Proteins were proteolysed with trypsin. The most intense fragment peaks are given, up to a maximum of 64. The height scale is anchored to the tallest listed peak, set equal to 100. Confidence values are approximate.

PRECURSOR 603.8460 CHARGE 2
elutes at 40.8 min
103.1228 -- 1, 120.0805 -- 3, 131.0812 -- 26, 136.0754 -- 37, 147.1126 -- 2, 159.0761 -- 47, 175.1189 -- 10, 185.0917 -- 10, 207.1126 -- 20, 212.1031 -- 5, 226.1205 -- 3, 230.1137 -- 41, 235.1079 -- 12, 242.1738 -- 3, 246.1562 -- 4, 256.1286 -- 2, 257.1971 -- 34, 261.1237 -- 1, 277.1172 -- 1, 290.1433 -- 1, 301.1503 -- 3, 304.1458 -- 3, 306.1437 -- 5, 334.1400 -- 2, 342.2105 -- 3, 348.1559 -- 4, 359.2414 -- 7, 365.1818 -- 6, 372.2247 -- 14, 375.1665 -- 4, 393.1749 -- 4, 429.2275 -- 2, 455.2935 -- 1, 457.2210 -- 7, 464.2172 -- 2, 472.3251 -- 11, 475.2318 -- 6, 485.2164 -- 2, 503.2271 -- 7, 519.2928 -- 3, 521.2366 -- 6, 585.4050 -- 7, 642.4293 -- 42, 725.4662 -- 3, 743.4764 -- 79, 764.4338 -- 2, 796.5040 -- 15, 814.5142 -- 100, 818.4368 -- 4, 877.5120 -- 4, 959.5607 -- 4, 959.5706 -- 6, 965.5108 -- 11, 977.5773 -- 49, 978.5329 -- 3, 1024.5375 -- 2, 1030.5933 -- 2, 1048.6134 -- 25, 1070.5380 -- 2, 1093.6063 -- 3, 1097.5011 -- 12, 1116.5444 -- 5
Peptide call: SAAYATGLLLAR
How sure: possible
Could also be: SAAYATGLLIAR (possible)
Explained peaks for the first candidate:
814.5142 y8
743.4764 y7
977.5773 y9
159.0761 b2
642.4293 y6
230.1137 b3
136.0754 Y immonium
131.0812 a2
1048.6134 y10
207.1126 internal AY-CO
796.5040 y8-H2O
235.1079 internal AY
472.3251 y4
175.1189 y1
359.2414 y3
585.4050 y5
365.1818 a4
959.5706 y9-H2O
306.1437 internal AAY
212.1031 b3-H2O
246.1562 y2
393.1749 b4
375.1665 b4-H2O
342.2105 y3-NH3
725.4662 y7-H2O
464.2172 b5
455.2935 y4-NH3